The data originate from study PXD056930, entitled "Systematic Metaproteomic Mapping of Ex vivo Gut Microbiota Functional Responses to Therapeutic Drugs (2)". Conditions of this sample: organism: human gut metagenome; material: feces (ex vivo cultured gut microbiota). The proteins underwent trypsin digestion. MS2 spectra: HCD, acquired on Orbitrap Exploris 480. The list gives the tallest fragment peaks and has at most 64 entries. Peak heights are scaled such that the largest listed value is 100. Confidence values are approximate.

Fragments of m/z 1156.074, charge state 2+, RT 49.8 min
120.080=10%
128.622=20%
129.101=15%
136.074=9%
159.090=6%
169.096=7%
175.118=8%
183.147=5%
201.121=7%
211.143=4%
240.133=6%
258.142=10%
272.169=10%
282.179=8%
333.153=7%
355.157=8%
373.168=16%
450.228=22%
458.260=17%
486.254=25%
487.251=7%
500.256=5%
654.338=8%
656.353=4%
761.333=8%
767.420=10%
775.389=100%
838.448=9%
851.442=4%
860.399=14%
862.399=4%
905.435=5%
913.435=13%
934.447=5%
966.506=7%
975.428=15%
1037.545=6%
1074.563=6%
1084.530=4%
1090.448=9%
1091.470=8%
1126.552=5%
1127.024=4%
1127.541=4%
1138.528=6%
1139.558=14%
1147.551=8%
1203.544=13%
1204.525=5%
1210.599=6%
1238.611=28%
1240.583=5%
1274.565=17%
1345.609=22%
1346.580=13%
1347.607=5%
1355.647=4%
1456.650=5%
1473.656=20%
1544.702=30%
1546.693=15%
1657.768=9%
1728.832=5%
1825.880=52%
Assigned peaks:
175.118	y1 +R
272.169	y2 +P
500.256	y5 +GGN
761.333	y7 +C[+57.0215]T
860.399	y8 +V
975.428	y9 +D
1090.448	y10 +D
1203.544	y11 +L
1274.565	y12 +A
1345.609	y13 +A
1473.656	y14 +Q
1544.702	y15 +A
1657.768	y16 +L
1728.832	y17 +A
1825.880	y18 +P
913.435	y18++
258.142	b2 +KE
373.168	b3 +D
486.254	b4 +I
654.338	b6 +PA
767.420	b7 +L
838.448	b8 +A
966.506	b9 +Q
1037.545	b10 +A
1456.650	y14-NH3
240.133	b2-H2O
355.157	b3-H2O
458.260	a4
1147.551	precursor-NH3++
169.096	internal PA
183.147	internal IP-CO
211.143	internal IP
282.179	internal IPA
Proposed peptides:
* KEDIPALAQAALDDVC[+57.0215]TGGNPR, probability 0.99
Calculated mass: 2310.1274 Da | Cleavages seen: 17 of 21 | Precursor neutral mass: 2310.133 Da